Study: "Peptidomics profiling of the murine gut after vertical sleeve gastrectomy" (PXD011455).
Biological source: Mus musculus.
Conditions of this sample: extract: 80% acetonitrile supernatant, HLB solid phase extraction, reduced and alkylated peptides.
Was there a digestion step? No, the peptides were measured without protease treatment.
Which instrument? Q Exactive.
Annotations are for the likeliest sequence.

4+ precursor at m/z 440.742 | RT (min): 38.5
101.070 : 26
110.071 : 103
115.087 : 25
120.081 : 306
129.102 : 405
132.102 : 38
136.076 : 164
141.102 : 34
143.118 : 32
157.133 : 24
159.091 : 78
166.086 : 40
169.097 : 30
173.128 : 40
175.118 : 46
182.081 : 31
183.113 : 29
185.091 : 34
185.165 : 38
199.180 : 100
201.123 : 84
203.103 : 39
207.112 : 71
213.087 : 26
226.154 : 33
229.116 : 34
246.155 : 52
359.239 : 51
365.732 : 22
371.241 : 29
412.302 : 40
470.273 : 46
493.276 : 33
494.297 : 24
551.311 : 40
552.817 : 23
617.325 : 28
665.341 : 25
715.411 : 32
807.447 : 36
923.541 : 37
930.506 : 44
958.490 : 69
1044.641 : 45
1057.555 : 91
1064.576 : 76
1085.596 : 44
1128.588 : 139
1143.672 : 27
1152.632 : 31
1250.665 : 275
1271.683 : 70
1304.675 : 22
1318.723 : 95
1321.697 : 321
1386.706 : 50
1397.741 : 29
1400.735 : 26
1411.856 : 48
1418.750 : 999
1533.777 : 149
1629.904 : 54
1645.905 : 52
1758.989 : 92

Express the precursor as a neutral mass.
1758.939 Da, where the mass equals 4 times (m/z − 1.00728).

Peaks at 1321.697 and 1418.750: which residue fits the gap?
Between the peaks lies a gap of 97.053, matching proline (P), for which the residue mass is 97.053.

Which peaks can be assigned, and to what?
y1 166.086, y6 807.447, y8 1064.576, y9 1250.665, y10 1321.697, y11 1418.750, y12 1533.777, y9-NH3^2 617.325, y10-NH3 1304.675, y11-H2O 1400.735, a2 199.180, PA-CO internal 141.102, PA internal 169.097, DP-CO internal 185.091, LD-CO internal 201.123, DP internal 213.087, LD internal 229.116, immonium Q 101.070, immonium F 120.081, immonium W 159.091

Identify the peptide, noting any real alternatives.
{"LLDPAWEKQQRKTF": "99%"}